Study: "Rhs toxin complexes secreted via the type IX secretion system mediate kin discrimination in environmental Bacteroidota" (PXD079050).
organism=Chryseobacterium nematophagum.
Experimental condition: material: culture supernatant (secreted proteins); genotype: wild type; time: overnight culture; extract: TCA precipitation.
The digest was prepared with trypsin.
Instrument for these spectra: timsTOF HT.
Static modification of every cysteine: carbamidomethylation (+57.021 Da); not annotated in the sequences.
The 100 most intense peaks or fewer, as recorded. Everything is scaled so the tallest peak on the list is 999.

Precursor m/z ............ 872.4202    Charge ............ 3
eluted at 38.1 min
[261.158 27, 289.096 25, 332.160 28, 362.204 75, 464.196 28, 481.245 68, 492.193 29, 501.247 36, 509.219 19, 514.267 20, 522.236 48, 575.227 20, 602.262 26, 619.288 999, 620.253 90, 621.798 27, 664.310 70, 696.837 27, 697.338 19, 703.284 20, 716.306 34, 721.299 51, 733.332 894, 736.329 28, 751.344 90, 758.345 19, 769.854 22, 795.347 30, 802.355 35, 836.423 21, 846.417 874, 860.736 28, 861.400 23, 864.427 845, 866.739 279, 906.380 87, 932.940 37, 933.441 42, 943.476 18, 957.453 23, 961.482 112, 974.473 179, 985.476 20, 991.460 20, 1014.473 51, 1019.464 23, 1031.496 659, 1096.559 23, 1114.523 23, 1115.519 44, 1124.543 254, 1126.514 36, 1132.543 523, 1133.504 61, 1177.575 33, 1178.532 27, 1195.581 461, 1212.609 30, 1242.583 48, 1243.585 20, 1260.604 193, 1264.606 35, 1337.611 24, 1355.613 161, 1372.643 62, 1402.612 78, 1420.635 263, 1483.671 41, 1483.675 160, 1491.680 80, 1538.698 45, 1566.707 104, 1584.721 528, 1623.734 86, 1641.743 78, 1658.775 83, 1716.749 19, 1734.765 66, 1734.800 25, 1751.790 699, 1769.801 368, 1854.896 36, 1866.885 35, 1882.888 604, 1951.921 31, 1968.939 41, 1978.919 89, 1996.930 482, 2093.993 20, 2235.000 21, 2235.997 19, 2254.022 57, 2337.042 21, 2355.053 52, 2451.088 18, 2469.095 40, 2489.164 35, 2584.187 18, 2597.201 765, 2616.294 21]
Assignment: SLYHYSIPYACQTGQINPCTNK
Estimated confidence: probable
Modified residues: only the fixed ones; Calculated mass: 2614.1944 Da; Precursor mass error: +16.9 ppm; Bond coverage: 19 of 21; Measured neutral mass: 2614.239 Da; Residues the ladder does not order: S1-Y3
Ion assignments:
| m/z | ion |
|---|---|
| 261.16 | y2 |
| 289.10 | int(CQ) |
| 332.16 | int(PYA) |
| 362.20 | y3 |
| 464.20 | int(YHY) |
| 481.25 | b8(2+) |
| 492.19 | int(PYAC) |
| 501.25 | b4 |
| 522.24 | y4 |
| 602.26 | y5-NH3 |
| 619.29 | y5 |
| 620.25 | int(PYACQ) |
| 621.80 | y11-H2O(2+) |
| 664.31 | b5 |
| 716.31 | y6-NH3 |
| 721.30 | int(PYACQT) |
| 733.33 | y6 |
| 751.34 | b6 |
| 846.42 | y7 |
| 864.43 | b7 |
| 866.74 | precursor-NH3(3+) |
| 932.94 | y16(2+) |
| 933.44 | y16(2+) iso1 |
| 943.48 | b8-H2O |
| 957.45 | y8-NH3 |
| 961.48 | b8 |
| 974.47 | y8 |
| 1014.47 | y9-NH3 |
| 1031.50 | y9 |
| 1115.52 | y10-NH3 |
| 1124.54 | b9 |
| 1126.51 | y19(2+) |
| 1132.54 | y10 |
| 1177.58 | b10-H2O |
| 1195.58 | b10 |
| 1242.58 | y11-H2O |
| 1243.59 | y11-H2O iso1 |
| 1260.60 | y11 |
| 1337.61 | b11-H2O |
| 1355.61 | b11 |
| 1402.61 | y12-H2O |
| 1420.64 | y12 |
| 1483.67 | b12 |
| 1491.68 | y13 |
| 1566.71 | b13-H2O |
| 1584.72 | b13 |
| 1623.73 | b14-H2O |
| 1641.74 | b14 |
| 1734.77 | y15-NH3 |
| 1751.79 | y15 |
| 1769.80 | b15 |
| 1854.90 | a16 |
| 1882.89 | b16 |
| 1951.92 | y17 |
| 1968.94 | a17 |
| 1978.92 | b17-H2O |
| 1996.93 | b17 |
| 2093.99 | b18 |
| 2235.00 | y19-NH3 |
| 2236.00 | y19-NH3 iso1 |
| 2254.02 | b19 |
| 2337.04 | b20-H2O |
| 2355.05 | b20 |
| 2451.09 | b21-H2O |
| 2469.10 | b21 |